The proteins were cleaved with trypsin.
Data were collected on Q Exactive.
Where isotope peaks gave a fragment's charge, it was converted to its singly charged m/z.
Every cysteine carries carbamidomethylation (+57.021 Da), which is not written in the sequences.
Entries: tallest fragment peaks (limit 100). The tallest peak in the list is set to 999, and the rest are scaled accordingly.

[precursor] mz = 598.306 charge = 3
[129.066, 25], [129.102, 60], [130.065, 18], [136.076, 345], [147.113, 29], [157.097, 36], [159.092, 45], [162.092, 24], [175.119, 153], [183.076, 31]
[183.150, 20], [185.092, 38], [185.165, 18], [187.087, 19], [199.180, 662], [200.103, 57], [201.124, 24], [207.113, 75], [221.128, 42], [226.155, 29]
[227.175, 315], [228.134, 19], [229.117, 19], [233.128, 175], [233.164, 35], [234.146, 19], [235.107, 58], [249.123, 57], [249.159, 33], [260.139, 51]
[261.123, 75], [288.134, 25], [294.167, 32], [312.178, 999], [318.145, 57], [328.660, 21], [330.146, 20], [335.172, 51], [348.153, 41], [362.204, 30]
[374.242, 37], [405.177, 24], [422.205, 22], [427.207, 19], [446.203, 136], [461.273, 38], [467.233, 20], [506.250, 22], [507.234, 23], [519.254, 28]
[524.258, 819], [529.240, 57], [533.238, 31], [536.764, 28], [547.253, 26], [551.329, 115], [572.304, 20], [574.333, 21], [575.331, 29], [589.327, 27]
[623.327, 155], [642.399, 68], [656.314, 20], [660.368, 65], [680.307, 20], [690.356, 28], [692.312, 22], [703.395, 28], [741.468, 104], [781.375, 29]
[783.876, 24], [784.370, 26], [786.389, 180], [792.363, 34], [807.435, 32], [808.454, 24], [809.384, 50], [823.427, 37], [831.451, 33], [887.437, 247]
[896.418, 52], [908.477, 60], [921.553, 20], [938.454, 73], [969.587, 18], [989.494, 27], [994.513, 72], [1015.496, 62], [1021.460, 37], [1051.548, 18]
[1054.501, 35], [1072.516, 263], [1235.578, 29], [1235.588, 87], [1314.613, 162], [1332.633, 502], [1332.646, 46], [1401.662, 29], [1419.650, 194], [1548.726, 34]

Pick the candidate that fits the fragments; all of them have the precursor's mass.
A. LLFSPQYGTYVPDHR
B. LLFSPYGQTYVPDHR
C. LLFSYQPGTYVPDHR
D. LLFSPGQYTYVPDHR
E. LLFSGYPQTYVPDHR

LLFSPYGQTYVPDHR (B).

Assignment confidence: confident
Fragment assignments:
y2: 312.178
y4: 524.258
a2: 199.180
y11: 1332.633
imm(Y): 136.076
b2: 227.175
y9: 1072.516
y7: 887.437
y6: 786.389
internal-PY-CO: 233.128
y11-H2O: 1314.613
y5: 623.327
y1: 175.119
internal-PYGQ: 446.203
internal-PY: 261.123
internal-FS-CO: 207.113
y8: 1015.496
internal-FS: 235.107
internal-PYG: 318.145
internal-SPY: 348.153
internal-SP: 185.092
b4: 461.273
b3: 374.242
internal-SP-CO: 157.097
y9-H2O: 1054.501
y13-H2O: 1548.726
y2-H2O: 294.167
y10: 1235.578
y12-H2O: 1401.662
y9++: 536.764
internal-PYGQT: 547.253
y13++: 783.876
internal-SPYG: 405.177
y4-NH3: 507.234
y4-H2O: 506.250
internal-SPY-H2O: 330.146
y3: 427.207